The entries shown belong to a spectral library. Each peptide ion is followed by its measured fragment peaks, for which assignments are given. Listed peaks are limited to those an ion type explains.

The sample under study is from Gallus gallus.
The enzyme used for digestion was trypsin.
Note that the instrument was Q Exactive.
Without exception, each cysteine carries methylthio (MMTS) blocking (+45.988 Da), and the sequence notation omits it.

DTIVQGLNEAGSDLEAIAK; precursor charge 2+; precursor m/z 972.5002
312.155: 100 = b3-H2O, 330.168: 76 = b3, 1387.706: 73 = y14, 1217.600: 49 = y12, 974.512: 45 = y10, 903.478: 43 = y9, 1498.745: 28 = y15-NH3, 429.236: 27 = b4, 1515.761: 26 = y15, 1103.555: 20 = y11
228.134: 18 = internal-VQ, 1330.680: 16 = y13, 749.378: 13 = y15-H2O++, 285.157: 12 = internal-VQG, 614.316: 12 = b6, 147.113: 12 = y1, 846.455: 10 = y8, 758.394: 10 = y15++, 531.314: 10 = y5, 244.093: 8 = internal-NE
299.171: 8 = internal-QGL
Estimated probability: 99%

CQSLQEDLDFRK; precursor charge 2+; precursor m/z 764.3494
278.064: 100 = b2, 1250.638: 97 = y10, 129.101: 96 = y1-H2O, 1050.524: 88 = y8, 450.283: 83 = y3, 922.461: 78 = y7, 347.084: 59 = b3-H2O, 365.095: 51 = b3, 147.111: 45 = y1, 122.010: 41 = a1
678.389: 37 = y5, 1163.602: 37 = y9, 1033.498: 37 = y8-NH3, 793.423: 36 = y6, 904.457: 28 = y7-H2O, 120.082: 24 = imm F
Estimated probability: 99%

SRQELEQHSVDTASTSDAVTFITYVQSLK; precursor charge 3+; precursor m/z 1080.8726
936.423: 100 = b17++, 971.940: 99 = b18++, 1199.672: 82 = y10, 1021.472: 74 = b19++, 655.310: 59 = b11++, 548.264: 57 = b9++, 696.827: 55 = b12-H2O++, 1062.983: 51 = b20-H2O++, 741.355: 46 = b13++, 732.349: 46 = b13-H2O++
871.423: 43 = b7, 775.862: 42 = b14-H2O++, 705.832: 40 = b12++, 1098.619: 39 = y9, 110.072: 35 = imm H, 784.867: 31 = b14++, 120.081: 31 = imm F, 1008.487: 29 = b8, 743.359: 27 = b6, 504.748: 26 = b8++
951.545: 25 = y8, 597.797: 20 = b10++, 869.908: 19 = b16-H2O++, 475.290: 18 = y4, 136.076: 18 = imm Y, 101.071: 15 = imm Q, 201.124: 13 = internal-VT, 147.113: 12 = y1, 112.087: 6 = imm R-NH3
Estimated probability: 99%